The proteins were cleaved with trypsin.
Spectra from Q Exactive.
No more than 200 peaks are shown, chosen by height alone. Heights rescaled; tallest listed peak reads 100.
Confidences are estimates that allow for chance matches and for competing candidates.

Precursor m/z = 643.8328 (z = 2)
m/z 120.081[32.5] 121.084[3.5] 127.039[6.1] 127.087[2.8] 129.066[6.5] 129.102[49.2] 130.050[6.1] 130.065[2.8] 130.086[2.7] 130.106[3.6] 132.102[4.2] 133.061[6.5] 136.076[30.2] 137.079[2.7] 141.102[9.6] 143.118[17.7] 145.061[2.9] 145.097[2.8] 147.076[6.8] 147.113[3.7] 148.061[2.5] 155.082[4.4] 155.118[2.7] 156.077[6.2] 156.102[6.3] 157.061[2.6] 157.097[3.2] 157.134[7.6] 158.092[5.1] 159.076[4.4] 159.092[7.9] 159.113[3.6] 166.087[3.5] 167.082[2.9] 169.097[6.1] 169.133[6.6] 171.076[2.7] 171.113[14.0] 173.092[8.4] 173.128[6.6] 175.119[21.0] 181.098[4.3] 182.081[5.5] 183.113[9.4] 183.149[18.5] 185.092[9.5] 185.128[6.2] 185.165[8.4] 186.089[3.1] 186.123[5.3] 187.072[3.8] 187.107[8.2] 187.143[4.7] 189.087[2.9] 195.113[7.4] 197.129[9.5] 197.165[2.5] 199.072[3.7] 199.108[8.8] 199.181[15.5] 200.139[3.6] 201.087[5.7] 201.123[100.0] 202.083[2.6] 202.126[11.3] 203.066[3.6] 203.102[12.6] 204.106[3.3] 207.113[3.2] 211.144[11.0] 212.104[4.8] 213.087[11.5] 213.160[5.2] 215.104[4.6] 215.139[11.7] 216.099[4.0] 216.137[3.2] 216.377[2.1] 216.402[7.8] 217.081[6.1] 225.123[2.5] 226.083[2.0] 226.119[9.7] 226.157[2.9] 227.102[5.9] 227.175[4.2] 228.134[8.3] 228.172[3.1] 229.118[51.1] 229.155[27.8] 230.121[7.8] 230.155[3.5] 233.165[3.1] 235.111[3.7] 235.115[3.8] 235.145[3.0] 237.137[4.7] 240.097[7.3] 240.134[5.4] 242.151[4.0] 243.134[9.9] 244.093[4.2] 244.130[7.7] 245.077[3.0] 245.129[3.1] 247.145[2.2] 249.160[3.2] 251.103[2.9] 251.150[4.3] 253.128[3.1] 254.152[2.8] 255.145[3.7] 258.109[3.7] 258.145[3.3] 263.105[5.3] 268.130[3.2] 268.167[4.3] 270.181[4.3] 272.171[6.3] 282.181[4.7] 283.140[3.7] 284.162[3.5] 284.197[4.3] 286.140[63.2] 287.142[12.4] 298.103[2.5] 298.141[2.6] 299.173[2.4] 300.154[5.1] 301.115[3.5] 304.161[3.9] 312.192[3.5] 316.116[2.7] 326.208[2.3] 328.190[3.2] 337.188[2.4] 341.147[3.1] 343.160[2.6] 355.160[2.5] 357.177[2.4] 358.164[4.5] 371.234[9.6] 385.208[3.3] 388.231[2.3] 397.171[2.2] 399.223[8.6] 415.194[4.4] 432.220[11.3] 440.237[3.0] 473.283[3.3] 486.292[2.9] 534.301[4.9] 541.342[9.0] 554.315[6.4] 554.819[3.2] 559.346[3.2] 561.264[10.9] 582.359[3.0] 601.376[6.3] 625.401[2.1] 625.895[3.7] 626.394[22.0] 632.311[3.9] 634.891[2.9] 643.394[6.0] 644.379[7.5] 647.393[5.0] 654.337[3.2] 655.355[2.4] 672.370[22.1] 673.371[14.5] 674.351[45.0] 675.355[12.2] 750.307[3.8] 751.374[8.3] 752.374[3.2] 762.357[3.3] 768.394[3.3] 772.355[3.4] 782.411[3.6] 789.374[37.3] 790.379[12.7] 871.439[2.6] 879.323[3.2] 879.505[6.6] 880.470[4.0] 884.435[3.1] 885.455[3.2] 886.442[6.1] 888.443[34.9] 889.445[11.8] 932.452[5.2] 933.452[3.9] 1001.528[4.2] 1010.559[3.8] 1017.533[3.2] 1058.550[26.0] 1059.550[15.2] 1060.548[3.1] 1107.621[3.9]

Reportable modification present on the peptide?
No, none.

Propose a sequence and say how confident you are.
DIGLVDLEQER
Est. probability: 0.99

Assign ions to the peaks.
175.119: y1
304.161: y2
432.220: y3
561.264: y4
674.351: y5
789.374: y6
888.443: y7
1001.528: y8
1058.550: y9
229.118: b2
286.140: b3
399.223: b4
158.092: y1-NH3
415.194: y3-NH3
772.355: y6-NH3
268.130: b3-H2O
201.123: a2
258.145: a3
270.181: GLV internal
284.197: IGL internal
328.190: LVD internal
385.208: GLVD internal
202.126: a2 isotope
230.121: b2 isotope
287.142: b3 isotope
675.355: y5 isotope
790.379: y6 isotope
889.445: y7 isotope
1059.550: y9 isotope
1060.548: y9 2nd isotope

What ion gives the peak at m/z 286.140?
m/z 286.140, ion b3, the first 3 residues (DIG), charge 1+.

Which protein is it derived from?
Phenylalanine--tRNA ligase beta subunit (AA0117_g7218, A0A4Q4ND17, Alternaria alternata), residues 471 to 481 (other genes whose proteins hold it: 1).

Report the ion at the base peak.
The m/z 201.123 peak is a2, meaning the first 2 residues (DI), charge 1+, minus CO.

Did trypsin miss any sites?
Missed cleavages: none.